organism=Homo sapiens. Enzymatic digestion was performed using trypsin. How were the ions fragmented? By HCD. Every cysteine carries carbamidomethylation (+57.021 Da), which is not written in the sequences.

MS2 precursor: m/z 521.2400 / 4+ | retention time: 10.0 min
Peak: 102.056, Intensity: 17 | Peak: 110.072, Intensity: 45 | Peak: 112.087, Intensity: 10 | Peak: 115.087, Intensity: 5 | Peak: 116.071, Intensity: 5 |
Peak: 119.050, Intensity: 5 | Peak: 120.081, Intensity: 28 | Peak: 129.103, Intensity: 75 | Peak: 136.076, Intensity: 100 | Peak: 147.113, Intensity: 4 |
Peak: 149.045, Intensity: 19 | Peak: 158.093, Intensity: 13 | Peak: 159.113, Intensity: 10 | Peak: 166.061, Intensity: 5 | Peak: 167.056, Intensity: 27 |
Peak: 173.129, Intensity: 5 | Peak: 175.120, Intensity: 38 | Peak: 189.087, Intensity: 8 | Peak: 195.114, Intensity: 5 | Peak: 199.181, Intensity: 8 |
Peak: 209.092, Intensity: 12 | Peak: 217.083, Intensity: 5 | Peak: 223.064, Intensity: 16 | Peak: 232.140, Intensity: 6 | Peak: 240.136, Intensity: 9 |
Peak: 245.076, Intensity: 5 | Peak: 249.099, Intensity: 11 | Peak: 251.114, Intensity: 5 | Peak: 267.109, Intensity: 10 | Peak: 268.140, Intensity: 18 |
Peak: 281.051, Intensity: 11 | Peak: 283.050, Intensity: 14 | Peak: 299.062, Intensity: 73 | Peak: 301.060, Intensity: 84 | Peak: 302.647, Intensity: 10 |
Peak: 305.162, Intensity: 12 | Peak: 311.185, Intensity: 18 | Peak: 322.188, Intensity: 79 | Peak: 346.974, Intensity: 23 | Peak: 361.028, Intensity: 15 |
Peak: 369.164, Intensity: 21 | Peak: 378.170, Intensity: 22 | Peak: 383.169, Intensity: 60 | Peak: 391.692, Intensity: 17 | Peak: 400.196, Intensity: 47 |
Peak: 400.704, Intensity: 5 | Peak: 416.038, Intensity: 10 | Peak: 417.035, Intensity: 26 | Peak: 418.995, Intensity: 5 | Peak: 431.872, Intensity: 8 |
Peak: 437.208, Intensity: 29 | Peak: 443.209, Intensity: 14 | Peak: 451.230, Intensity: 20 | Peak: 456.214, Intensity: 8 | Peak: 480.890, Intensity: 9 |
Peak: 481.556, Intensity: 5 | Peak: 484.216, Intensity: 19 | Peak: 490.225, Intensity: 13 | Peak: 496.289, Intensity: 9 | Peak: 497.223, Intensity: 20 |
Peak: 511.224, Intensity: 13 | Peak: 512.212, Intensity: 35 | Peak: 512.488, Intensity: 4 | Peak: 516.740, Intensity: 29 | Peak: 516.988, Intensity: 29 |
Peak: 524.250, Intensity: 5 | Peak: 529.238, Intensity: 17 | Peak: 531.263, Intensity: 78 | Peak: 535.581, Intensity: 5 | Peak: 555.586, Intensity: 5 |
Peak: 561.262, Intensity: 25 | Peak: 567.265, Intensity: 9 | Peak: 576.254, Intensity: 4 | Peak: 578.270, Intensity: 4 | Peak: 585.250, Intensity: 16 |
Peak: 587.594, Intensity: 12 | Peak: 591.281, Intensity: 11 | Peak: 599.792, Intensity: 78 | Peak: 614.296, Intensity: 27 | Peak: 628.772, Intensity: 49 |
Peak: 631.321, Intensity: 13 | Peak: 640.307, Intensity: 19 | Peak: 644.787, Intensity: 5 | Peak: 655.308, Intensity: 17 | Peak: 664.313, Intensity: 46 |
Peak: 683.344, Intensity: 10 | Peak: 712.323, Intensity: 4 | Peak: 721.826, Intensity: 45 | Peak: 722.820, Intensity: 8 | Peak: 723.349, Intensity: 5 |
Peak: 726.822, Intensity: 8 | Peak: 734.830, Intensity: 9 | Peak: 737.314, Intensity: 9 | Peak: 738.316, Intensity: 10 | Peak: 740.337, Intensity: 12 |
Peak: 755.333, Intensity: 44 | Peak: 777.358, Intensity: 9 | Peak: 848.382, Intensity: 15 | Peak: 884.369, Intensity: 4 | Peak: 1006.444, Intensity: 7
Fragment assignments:
175.120 → y1 +R
322.188 → y2 +F
451.230 → y3 +E
614.296 → y4 +Y
777.358 → y5 +Y
848.382 → y6 +A
531.263 → y8^2 +GR
599.792 → y9^2 +H
400.196 → y9^3
664.313 → y10^2 +E
443.209 → y10^3
721.826 → y11^2 +D
481.556 → y11^3
524.250 → y12^3 +K
567.265 → y13^3 +E
268.140 → b2 +(pyro)-QR
383.169 → b3 +D
512.212 → b4 +E
640.307 → b5 +K
755.333 → b6 +D
378.170 → b6^2
884.369 → b7 +E
511.224 → b8^2 +H
734.830 → b12^2
490.225 → b12^3
587.594 → b14^3 +YE
158.093 → y1-NH3
305.162 → y2-NH3
591.281 → y9-NH3^2
655.308 → y10-H2O^2
251.114 → b2-NH3
737.314 → b6-H2O
738.316 → b6-NH3
369.164 → b6-H2O^2
644.787 → b11-NH3^2
484.216 → a4
516.740 → parent-H2O^4
516.988 → parent-NH3^4
217.083 → int(DE-CO)
245.076 → int(DE)
249.099 → int(EH-H2O)
267.109 → int(EH)
102.056 → E immonium
110.072 → H immonium
112.087 → R-NH3 immonium
120.081 → F immonium
136.076 → Y immonium
Top hit: (pyro)-QRDEKDEHGRAYYEFR
Posterior probability: 99%
Close rivals: none close
Formula: C90H128N28O30; Cleavages seen: 13 of 15; Taxon: Homo sapiens